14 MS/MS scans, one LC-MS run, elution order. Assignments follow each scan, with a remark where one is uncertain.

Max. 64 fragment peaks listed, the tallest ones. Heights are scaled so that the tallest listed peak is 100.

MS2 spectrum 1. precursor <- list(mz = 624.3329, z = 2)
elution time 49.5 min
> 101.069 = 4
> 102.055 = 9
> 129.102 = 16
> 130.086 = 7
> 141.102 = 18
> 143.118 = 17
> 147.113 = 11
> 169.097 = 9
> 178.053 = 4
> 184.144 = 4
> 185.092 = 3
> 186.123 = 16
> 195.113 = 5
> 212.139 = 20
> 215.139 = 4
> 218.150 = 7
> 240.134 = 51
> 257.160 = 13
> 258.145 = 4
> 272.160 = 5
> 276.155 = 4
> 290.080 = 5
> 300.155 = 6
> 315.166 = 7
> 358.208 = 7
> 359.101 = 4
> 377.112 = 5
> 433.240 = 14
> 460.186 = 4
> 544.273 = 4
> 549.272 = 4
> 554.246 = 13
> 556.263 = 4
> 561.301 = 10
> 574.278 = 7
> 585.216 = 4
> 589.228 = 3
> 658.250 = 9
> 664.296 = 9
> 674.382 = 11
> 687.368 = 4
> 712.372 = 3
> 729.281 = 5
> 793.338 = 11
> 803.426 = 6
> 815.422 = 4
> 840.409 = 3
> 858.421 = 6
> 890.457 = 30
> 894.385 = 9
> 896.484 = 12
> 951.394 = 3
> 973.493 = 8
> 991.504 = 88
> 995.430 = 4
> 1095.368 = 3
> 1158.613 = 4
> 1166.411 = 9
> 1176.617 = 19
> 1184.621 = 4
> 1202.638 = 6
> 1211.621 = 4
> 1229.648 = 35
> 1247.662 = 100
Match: AK[+57.0215]TSEIQSQAK
Confidence in the match: likely
Next best: [+57.0215]-AKTSEIQSQAK (long shot)
Too few site-determining ions to place the modification firmly.
Annotated peaks, assuming the first: 102.055 (E immonium); 129.102 (y1-H2O); 130.086 (y1-NH3); 147.113 (y1); 218.150 (y2); 240.134 (b2-NH3); 257.160 (b2); 358.208 (b3); 433.240 (y4); 544.273 (y5-NH3); 561.301 (y5); 574.278 (b5); 674.382 (y6); 687.368 (b6); 803.426 (y7); 815.422 (b7); 890.457 (y8); 973.493 (y9-H2O); 991.504 (y9); 1158.613 (y10-H2O); 1176.617 (y10); 1247.662 (precursor)

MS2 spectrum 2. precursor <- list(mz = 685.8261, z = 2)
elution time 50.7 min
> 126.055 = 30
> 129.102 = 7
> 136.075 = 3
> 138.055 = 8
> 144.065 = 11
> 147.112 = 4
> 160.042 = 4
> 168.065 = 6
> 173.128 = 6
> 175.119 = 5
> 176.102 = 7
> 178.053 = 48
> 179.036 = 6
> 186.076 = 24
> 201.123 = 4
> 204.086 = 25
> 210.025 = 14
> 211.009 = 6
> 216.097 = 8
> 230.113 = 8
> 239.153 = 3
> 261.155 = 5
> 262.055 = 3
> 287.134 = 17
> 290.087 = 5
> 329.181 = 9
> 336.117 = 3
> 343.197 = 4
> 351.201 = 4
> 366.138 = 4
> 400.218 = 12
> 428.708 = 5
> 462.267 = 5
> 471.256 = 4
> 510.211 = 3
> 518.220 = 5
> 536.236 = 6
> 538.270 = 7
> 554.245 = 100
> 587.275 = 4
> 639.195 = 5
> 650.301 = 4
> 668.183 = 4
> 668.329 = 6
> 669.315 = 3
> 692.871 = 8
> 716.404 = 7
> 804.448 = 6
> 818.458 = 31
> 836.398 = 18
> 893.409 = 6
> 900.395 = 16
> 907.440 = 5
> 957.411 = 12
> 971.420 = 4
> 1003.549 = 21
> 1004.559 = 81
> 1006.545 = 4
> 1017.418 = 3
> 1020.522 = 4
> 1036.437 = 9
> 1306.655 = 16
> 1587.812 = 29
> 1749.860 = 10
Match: no peptide assigned

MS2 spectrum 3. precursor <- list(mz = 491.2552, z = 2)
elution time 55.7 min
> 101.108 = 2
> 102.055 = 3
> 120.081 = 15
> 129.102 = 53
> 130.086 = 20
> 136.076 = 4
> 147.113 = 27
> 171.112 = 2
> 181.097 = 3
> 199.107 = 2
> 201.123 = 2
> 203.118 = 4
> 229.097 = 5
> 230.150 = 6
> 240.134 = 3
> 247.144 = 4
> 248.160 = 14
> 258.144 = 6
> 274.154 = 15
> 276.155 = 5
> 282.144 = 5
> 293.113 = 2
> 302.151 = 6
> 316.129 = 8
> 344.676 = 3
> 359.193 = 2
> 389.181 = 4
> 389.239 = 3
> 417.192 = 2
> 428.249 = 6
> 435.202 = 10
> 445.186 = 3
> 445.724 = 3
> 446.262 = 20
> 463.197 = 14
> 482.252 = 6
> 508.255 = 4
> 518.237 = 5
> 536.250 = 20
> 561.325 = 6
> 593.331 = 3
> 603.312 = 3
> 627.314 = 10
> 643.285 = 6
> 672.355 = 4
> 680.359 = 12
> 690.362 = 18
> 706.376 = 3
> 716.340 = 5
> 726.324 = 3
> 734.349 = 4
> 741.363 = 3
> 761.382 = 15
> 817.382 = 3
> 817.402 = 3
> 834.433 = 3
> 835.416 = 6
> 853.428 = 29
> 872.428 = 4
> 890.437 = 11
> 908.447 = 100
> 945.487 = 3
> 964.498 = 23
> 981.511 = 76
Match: KMGFEIEK
Confidence in the match: long shot
Next best: AMVSE[+57.0215]FLK (long shot)
More than one sequence is compatible with the scan.
Annotated peaks, assuming the first: 101.108 (a1); 102.055 (E immonium); 120.081 (F immonium); 129.102 (y1-H2O); 130.086 (y1-NH3); 147.113 (y1); 258.144 (y2-H2O); 276.155 (y2); 344.676 (b6-H2O(2+)); 389.239 (y3); 482.252 (precursor-H2O(2+)); 981.511 (precursor)

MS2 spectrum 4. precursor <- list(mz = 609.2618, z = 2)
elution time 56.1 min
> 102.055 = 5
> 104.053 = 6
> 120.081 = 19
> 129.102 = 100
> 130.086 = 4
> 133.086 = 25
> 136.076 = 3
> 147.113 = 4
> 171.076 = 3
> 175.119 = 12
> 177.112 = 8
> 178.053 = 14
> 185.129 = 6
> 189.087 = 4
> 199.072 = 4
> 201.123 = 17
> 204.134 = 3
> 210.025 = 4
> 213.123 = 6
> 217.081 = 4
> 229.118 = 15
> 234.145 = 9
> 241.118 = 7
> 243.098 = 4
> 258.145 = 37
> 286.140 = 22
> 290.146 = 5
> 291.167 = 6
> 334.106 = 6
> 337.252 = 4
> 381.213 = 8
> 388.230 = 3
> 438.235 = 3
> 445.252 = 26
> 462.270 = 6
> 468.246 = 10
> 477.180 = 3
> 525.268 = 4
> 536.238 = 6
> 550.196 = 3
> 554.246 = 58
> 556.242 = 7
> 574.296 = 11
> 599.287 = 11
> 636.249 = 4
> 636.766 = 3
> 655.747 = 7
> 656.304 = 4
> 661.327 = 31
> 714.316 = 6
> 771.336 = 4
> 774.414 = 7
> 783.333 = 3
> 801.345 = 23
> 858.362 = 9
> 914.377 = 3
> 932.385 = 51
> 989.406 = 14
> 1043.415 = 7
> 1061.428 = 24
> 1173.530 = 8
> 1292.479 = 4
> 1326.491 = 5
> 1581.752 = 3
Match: [+57.0215]-VEMSDMSFSK
Confidence in the match: likely
Next best: none close
Annotated peaks: 102.055 (E immonium); 104.053 (M immonium); 120.081 (F immonium); 129.102 (a1); 130.086 (y1-NH3); 147.113 (y1); 234.145 (y2); 258.145 (a2); 286.140 (b2); 334.106 (internal MSD); 381.213 (y3); 468.246 (y4); 599.287 (y5); 714.316 (y6); 783.333 (y7-H2O); 801.345 (y7); 914.377 (y8-H2O); 932.385 (y8); 1043.415 (y9-H2O); 1061.428 (y9)

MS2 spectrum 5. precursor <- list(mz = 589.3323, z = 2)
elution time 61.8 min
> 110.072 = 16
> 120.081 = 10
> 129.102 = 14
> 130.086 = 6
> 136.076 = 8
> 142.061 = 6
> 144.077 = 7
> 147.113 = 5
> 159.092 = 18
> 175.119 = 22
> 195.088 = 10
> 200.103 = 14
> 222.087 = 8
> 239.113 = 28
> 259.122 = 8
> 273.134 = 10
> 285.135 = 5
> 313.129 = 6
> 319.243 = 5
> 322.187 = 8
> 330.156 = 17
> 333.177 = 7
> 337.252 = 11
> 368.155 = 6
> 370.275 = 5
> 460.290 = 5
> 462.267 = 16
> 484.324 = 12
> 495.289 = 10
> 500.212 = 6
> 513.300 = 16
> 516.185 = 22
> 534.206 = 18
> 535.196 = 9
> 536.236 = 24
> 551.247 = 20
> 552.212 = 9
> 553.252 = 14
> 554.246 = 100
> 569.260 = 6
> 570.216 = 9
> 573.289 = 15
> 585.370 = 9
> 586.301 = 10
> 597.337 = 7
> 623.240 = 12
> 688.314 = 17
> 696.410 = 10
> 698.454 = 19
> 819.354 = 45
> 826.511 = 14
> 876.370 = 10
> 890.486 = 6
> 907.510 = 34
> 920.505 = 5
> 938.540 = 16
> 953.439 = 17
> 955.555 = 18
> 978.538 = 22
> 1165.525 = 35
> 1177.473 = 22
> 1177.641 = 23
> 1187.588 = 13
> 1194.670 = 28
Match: AQAPNHVVVSR
Confidence in the match: toss-up
Next best: none close
Annotated peaks: 110.072 (H immonium); 175.119 (y1); 200.103 (b2); 460.290 (y4); 696.410 (y6); 890.486 (y8-NH3); 907.510 (y8); 978.538 (y9); 1177.641 (precursor)

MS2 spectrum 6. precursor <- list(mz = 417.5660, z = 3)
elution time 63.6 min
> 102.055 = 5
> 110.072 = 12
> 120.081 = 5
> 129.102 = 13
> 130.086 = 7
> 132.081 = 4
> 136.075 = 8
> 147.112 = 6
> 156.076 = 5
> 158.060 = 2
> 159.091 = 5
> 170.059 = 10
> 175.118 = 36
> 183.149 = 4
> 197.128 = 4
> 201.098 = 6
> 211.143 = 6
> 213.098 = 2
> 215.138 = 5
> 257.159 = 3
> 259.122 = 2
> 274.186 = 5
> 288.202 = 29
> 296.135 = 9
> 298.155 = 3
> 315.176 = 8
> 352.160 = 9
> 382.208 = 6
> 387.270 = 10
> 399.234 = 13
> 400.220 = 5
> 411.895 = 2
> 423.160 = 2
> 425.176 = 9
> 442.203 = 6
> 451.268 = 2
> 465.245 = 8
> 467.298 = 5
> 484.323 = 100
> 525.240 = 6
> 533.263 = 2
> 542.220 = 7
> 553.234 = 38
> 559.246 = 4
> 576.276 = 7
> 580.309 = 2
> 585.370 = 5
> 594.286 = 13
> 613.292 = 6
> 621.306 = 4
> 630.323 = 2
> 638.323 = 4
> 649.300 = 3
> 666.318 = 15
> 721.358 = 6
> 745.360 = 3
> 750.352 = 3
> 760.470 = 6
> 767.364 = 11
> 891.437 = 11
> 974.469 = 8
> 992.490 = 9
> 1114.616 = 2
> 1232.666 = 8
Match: [+57.0215]-THEQLTPLVR
Confidence in the match: toss-up
Next best: TH[+57.0215]EQLTPLVR (long shot)
Too few site-determining ions to place the modification firmly.
Annotated peaks, assuming the first: 102.055 (E immonium); 110.072 (H immonium); 175.118 (y1); 183.149 (internal PL-CO); 197.128 (internal LT-H2O); 211.143 (internal PL); 215.138 (internal LT); 257.159 (y2-NH3); 274.186 (y2); 296.135 (b2); 387.270 (y3); 425.176 (b3); 467.298 (y4-NH3); 484.323 (y4); 525.240 (a4); 553.234 (b4); 585.370 (y5); 638.323 (a5); 666.318 (b5); 767.364 (b6)

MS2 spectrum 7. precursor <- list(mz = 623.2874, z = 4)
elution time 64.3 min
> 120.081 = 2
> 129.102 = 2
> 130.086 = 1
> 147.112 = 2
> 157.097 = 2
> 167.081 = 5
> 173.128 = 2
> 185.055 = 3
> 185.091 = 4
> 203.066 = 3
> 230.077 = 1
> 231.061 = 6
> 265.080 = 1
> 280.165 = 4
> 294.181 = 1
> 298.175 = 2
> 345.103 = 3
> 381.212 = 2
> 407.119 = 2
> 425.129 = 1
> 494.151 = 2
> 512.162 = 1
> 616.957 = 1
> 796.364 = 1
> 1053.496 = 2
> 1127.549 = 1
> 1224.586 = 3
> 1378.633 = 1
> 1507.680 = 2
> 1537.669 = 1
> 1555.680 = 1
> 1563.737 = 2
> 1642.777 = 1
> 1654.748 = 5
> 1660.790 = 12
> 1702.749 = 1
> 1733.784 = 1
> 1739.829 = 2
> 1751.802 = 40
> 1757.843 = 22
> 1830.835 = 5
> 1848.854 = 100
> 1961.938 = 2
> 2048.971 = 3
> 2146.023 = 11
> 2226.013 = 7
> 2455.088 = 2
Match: DDNPSLPPVERPEAEAMC[+57.0215]TSFK
Confidence in the match: likely
Next best: none close
Annotated peaks: 120.081 (F immonium); 129.102 (y1-H2O); 130.086 (y1-NH3); 147.112 (y1); 157.097 (internal PS-CO); 167.081 (internal PS-H2O); 185.091 (internal PS); 203.066 (a2); 230.077 (internal DN); 231.061 (b2); 280.165 (internal PSL-H2O); 294.181 (y2); 298.175 (internal PSL); 345.103 (b3); 381.212 (y3); 425.129 (b4-NH3); 512.162 (b5-NH3); 616.957 (y16(3+)); 1537.669 (y13-H2O); 1555.680 (y13); 1654.748 (y14); 1733.784 (y15-H2O); 1751.802 (y15); 1830.835 (b17-H2O); 1961.938 (y17); 2048.971 (y18); 2146.023 (y19)

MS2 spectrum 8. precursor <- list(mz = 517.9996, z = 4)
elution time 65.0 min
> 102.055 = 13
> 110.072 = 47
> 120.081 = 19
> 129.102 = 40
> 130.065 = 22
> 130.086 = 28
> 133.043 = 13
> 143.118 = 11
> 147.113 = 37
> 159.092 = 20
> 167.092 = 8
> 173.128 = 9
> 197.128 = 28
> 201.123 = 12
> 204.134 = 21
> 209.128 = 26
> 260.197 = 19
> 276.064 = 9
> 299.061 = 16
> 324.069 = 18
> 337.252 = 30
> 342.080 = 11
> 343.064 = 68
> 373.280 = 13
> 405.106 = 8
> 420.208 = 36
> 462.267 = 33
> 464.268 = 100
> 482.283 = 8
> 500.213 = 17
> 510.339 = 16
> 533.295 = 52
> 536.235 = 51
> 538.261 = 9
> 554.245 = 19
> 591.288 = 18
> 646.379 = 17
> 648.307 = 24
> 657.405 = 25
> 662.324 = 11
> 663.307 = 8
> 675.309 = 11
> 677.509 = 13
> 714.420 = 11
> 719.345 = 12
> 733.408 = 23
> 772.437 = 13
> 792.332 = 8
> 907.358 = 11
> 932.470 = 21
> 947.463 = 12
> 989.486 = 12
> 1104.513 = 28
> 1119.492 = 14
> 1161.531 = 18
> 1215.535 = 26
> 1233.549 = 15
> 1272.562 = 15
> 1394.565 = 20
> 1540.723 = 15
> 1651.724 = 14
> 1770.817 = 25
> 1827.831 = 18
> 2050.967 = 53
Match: QLTEHAVEGD[+57.0215]C[+57.0215]DFHILK
Confidence in the match: toss-up
Next best: [+57.0215]-QLTEHAVEGDC[+57.0215]DFHILK (long shot); QLTEHAVE[+57.0215]GDC[+57.0215]DFHILK (long shot)
Too few site-determining ions to place the modification firmly.
Annotated peaks, assuming the first: 102.055 (E immonium); 110.072 (H immonium); 120.081 (F immonium); 129.102 (y1-H2O); 130.086 (y1-NH3); 133.043 (C(cam) immonium); 147.113 (y1); 260.197 (y2); 373.280 (y3); 510.339 (y4); 591.288 (b5-H2O); 657.405 (y5); 662.324 (b6-H2O); 663.307 (b6-NH3); 772.437 (y6); 932.470 (y7); 947.463 (b9-H2O); 1104.513 (y8); 1161.531 (y9); 1272.562 (y10-H2O); 1394.565 (b12-H2O); 1827.831 (y15)

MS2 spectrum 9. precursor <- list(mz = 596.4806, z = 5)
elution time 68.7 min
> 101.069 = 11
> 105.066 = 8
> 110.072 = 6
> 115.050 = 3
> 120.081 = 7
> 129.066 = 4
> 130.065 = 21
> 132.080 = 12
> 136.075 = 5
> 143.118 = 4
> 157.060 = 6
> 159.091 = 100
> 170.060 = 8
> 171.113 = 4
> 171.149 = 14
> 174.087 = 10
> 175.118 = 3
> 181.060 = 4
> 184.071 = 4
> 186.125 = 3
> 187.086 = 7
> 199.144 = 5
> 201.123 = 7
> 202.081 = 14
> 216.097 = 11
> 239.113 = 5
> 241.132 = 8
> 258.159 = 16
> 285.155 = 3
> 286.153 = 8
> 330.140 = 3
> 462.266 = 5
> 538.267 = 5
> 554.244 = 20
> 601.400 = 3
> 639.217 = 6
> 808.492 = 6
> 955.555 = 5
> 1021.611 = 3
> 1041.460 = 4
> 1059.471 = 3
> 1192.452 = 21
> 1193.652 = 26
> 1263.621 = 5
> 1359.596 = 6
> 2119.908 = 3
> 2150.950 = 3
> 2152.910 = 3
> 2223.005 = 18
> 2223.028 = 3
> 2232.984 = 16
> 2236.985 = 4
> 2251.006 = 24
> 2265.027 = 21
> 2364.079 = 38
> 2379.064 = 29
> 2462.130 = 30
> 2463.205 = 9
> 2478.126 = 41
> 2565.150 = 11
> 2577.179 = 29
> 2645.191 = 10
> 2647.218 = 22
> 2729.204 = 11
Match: unassigned

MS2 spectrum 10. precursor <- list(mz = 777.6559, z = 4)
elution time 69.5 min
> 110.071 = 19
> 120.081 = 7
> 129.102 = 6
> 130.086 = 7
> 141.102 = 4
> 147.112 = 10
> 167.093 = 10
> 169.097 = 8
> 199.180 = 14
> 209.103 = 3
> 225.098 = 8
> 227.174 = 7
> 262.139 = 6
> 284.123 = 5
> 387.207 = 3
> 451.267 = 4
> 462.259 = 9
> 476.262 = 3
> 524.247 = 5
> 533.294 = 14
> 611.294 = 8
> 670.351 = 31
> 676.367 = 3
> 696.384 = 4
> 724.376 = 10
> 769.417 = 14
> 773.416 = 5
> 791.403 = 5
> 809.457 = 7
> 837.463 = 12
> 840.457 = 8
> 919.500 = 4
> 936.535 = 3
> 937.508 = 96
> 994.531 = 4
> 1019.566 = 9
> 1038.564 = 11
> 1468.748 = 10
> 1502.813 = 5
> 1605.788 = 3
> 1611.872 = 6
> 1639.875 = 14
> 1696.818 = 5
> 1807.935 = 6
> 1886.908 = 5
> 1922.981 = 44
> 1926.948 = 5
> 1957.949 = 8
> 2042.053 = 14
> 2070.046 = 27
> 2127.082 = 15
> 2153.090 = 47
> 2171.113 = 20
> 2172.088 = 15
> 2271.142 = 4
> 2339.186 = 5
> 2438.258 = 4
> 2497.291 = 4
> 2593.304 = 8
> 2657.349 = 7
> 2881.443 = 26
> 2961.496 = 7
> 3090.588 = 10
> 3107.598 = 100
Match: LLSHC[+57.0215]LLVTLASH[+57.0215]HPADFTPAVHASLDK
Confidence in the match: likely
Next best: LLSHC[+57.0215]LLVTLASHH[+57.0215]PADFTPAVHASLDK (long shot)
Too few site-determining ions to place the modification firmly.
Annotated peaks, assuming the first: 110.071 (H immonium); 120.081 (F immonium); 129.102 (y1-H2O); 130.086 (y1-NH3); 141.102 (internal PA-CO); 147.112 (y1); 169.097 (internal PA); 199.180 (a2); 209.103 (internal HA); 225.098 (internal SH); 227.174 (b2); 262.139 (y2); 284.123 (internal PAD); 387.207 (internal C[+57.0215]LL); 451.267 (b4); 462.259 (y4); 476.262 (internal PAVHA); 533.294 (y5); 611.294 (b5); 670.351 (y6); 696.384 (a6); 724.376 (b6); 769.417 (y7); 837.463 (b7); 840.457 (y8); 919.500 (y9-H2O); 936.535 (b8); 937.508 (y9); 1019.566 (b9-H2O); 1038.564 (y10); 1468.748 (y14); 1502.813 (b13); 1605.788 (y15); 1611.872 (a14); 1639.875 (b14); 1807.935 (b16); 1886.908 (y17); 1922.981 (b17); 1957.949 (y18); 2042.053 (a18); 2070.046 (b18); 2153.090 (b19-H2O); 2171.113 (b19); 2172.088 (y20); 2271.142 (y21); 2339.186 (b21); 2438.258 (b22); 2497.291 (y23); 2657.349 (y24); 2881.443 (y26); 2961.496 (b27); 3107.598 (precursor)

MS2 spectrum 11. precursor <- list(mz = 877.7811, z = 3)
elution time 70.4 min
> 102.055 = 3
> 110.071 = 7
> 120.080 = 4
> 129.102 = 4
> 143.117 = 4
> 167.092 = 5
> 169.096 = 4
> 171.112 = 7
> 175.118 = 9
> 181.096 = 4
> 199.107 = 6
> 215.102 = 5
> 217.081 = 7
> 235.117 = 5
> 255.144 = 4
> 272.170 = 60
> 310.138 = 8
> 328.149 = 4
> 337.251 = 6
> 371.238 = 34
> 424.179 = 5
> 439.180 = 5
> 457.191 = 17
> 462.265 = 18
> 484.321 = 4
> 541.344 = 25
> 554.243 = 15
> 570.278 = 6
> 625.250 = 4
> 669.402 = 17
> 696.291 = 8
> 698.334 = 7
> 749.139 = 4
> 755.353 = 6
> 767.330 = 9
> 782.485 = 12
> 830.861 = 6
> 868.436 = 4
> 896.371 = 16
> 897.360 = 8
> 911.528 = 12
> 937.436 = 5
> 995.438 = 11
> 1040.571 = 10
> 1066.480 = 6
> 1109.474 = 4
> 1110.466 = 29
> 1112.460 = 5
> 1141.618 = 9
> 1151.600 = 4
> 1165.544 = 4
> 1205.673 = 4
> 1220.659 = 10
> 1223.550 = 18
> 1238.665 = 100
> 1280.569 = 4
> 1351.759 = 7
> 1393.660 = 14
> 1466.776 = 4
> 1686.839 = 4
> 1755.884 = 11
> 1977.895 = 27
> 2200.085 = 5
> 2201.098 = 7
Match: AVPPNN[+0.9840]SNAAEVDLPTEELQGLVPR
Confidence in the match: long shot
Next best: AVPPNNSN[+0.9840]AAEVDLPTEELQGLVPR (long shot); AVPPN[+0.9840]NSNAAEVDLPTEELQGLVPR (long shot)
Too few site-determining ions to place the modification firmly.
Protein match: Coagulation factor XIII A chain (F13a1, Q8BH61) | Species: Mus musculus
Annotated peaks, assuming the first: 102.055 (E immonium); 143.117 (a2); 171.112 (b2); 175.118 (y1); 181.096 (internal PT-H2O); 199.107 (internal PT); 215.102 (internal VD); 255.144 (y2-NH3); 272.170 (y2); 310.138 (internal PTE-H2O); 328.149 (internal PTE); 371.238 (y3); 424.179 (internal PPNN[+0.9840]); 457.191 (internal PTEE); 484.321 (y4); 541.344 (y5); 570.278 (internal PTEEL); 669.402 (y6); 698.334 (internal PTEELQ); 782.485 (y7); 911.528 (y8); 937.436 (b10); 1040.571 (y9); 1066.480 (b11); 1141.618 (y10); 1165.544 (b12); 1220.659 (y11-H2O); 1238.665 (y11); 1280.569 (b13); 1351.759 (y12); 1393.660 (b14); 1466.776 (y13)

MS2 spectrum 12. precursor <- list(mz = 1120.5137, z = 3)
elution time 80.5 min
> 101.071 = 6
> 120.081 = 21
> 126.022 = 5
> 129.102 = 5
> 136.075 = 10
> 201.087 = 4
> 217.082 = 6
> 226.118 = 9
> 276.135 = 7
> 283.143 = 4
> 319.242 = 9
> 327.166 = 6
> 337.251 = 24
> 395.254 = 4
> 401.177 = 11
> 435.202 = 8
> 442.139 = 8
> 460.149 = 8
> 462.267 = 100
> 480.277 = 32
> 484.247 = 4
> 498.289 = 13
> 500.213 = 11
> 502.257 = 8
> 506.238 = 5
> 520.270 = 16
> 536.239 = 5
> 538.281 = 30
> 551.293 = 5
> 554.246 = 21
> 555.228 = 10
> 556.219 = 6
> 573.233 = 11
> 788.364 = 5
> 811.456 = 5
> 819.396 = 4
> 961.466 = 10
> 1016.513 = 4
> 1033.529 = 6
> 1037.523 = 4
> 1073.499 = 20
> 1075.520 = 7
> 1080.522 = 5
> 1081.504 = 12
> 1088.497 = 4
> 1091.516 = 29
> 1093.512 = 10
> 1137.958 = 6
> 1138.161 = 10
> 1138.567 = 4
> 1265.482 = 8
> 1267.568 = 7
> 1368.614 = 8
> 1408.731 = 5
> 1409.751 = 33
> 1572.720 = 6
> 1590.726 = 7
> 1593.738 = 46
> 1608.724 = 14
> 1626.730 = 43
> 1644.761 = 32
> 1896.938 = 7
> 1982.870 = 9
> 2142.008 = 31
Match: [+57.0215]-GSQAYGSYC[+57.0215]YALFQIPQTWFDAELAC[+57.0215]QK
Confidence in the match: long shot
Next best: none close
Annotated peaks: 101.071 (Q immonium); 120.081 (F immonium); 129.102 (y1-H2O); 136.075 (Y immonium); 401.177 (b4); 435.202 (y3); 506.238 (y4); 788.364 (y13-H2O(2+)); 819.396 (y7); 1081.504 (y9); 1265.482 (b11); 1267.568 (y10); 1368.614 (y11); 1593.738 (y13)

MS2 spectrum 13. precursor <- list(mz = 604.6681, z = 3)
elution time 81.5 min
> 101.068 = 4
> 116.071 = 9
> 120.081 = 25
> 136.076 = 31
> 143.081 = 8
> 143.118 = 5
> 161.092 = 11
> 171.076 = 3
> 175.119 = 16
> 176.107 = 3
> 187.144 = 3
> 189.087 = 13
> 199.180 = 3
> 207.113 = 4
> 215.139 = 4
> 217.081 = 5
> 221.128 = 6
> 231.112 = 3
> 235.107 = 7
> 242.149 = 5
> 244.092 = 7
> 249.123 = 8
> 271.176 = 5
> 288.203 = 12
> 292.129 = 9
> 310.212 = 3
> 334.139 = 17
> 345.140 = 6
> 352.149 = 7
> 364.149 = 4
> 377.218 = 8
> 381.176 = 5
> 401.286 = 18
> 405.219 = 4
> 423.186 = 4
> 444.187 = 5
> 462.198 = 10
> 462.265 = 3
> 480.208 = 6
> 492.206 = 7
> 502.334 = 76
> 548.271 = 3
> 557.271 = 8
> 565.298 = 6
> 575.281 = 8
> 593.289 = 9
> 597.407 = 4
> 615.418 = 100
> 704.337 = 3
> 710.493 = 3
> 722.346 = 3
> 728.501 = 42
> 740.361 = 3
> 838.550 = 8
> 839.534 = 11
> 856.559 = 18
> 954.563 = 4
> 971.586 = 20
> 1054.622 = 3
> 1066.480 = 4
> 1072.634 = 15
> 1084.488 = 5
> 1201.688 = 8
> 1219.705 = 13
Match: STYAGIFTDQLLTLLR
Confidence in the match: near certain
Next best: none close
Precursor mass error: -0.2 ppm | Explained intensity: 90% | Protein match: Apolipoprotein C-II (Apoc2, Q05020) | Species: Mus musculus
Annotated peaks: 120.081 (F immonium); 136.076 (Y immonium); 161.092 (a2); 171.076 (b2-H2O); 175.119 (y1); 187.144 (internal LT-CO); 189.087 (b2); 207.113 (internal YA-CO); 215.139 (internal LT); 217.081 (internal TD); 221.128 (internal FT-CO); 231.112 (internal FT-H2O); 235.107 (internal YA); 242.149 (internal QL); 244.092 (internal DQ); 249.123 (internal FT); 271.176 (y2-NH3); 288.203 (y2); 292.129 (internal YAG); 334.139 (b3-H2O); 345.140 (internal TDQ); 352.149 (b3); 364.149 (internal FTD); 401.286 (y3); 423.186 (b4); 462.198 (b5-H2O); 480.208 (b5); 492.206 (internal FTDQ); 502.334 (y4); 565.298 (a6); 575.281 (b6-H2O); 593.289 (b6); 597.407 (y5-H2O); 615.418 (y5); 710.493 (y6-H2O); 722.346 (b7-H2O); 728.501 (y6); 740.361 (b7); 838.550 (y7-H2O); 839.534 (y7-NH3); 856.559 (y7); 954.563 (y8-NH3); 971.586 (y8); 1054.622 (y9-H2O); 1066.480 (b10-H2O); 1072.634 (y9); 1084.488 (b10); 1201.688 (y10-H2O); 1219.705 (y10)

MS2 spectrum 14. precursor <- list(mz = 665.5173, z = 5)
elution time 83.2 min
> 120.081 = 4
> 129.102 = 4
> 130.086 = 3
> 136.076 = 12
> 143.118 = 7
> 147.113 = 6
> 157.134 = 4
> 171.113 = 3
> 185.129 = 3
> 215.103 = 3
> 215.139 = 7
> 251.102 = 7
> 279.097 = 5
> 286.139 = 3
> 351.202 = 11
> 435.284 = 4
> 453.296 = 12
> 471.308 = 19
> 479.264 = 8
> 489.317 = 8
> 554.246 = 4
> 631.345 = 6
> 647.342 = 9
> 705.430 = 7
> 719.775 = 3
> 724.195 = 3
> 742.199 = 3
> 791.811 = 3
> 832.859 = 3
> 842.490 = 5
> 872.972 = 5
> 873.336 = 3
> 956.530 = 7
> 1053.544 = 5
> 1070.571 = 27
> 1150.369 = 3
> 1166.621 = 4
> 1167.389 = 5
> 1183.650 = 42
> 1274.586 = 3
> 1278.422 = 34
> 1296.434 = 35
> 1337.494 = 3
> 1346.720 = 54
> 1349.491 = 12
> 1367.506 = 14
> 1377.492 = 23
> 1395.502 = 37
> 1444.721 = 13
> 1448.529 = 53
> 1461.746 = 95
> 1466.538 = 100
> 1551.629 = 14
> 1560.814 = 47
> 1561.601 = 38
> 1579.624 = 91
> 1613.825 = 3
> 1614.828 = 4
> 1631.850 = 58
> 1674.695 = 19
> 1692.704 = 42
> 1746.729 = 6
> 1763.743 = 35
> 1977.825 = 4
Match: ELAC[+57.0215]DDPEAEQVALLAVDYLNNHLLQGFK with a calcium ion in place of two protons (+37.947 Da); the site is not settled
Confidence in the match: very likely
Next best: none close
Protein match: Alpha-2-HS-glycoprotein (Ahsg, P29699) | Species: Mus musculus
Annotated peaks: 120.081 (F immonium); 129.102 (y1-H2O); 130.086 (y1-NH3); 136.076 (Y immonium); 143.118 (internal VA-CO); 147.113 (y1); 157.134 (internal LA-CO); 171.113 (internal VA); 185.129 (internal LA); 215.103 (internal VD); 215.139 (a2); 251.102 (internal DY-CO); 279.097 (internal DY); 286.139 (internal AVD); 351.202 (y3); 479.264 (y4); 705.430 (y6); 724.195 (b6-H2O); 742.199 (b6); 842.490 (y7); 872.972 (y15(2+)); 956.530 (y8); 1053.544 (y9-NH3); 1070.571 (y9); 1150.369 (b10-H2O); 1166.621 (y10-NH3); 1183.650 (y10); 1278.422 (b11-H2O); 1296.434 (b11); 1346.720 (y11); 1367.506 (a12); 1377.492 (b12-H2O); 1395.502 (b12); 1444.721 (y12-NH3); 1448.529 (b13-H2O); 1461.746 (y12); 1466.538 (b13); 1551.629 (a14); 1560.814 (y13); 1561.601 (b14-H2O); 1579.624 (b14); 1614.828 (y14-NH3); 1631.850 (y14); 1674.695 (b15-H2O); 1692.704 (b15); 1746.729 (b16-NH3); 1763.743 (b16); 1977.825 (b18)

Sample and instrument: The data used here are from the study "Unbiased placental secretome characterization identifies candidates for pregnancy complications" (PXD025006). Sample from Mus musculus. Cleaved with trypsin. The instrument used was Q Exactive.